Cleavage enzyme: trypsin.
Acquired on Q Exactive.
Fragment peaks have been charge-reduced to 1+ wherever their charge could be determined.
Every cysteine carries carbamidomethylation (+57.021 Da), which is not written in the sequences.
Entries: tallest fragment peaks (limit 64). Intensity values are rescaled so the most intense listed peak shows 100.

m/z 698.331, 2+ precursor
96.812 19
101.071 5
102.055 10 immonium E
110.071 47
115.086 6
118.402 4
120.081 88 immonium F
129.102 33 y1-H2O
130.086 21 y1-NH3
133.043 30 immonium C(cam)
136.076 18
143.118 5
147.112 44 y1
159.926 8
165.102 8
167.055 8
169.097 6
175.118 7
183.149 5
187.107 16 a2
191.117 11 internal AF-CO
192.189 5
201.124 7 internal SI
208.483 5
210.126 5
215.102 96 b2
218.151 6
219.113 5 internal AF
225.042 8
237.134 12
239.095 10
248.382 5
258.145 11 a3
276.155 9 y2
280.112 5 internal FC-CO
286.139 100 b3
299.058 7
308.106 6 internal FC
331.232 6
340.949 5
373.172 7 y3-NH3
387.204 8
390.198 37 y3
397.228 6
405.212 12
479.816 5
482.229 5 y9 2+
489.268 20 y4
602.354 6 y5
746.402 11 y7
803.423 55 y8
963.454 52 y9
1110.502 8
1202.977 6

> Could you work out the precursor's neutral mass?
The expression (m/z − 1.00728) × 2 evaluates to 1394.647 Da.

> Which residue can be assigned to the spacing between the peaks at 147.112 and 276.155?
The observed gap, 129.043, agrees with the residue mass of glutamate (E), 129.043.

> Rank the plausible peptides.
- VDAFCGGSIVNEK [99%]

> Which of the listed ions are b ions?
b2 and b3.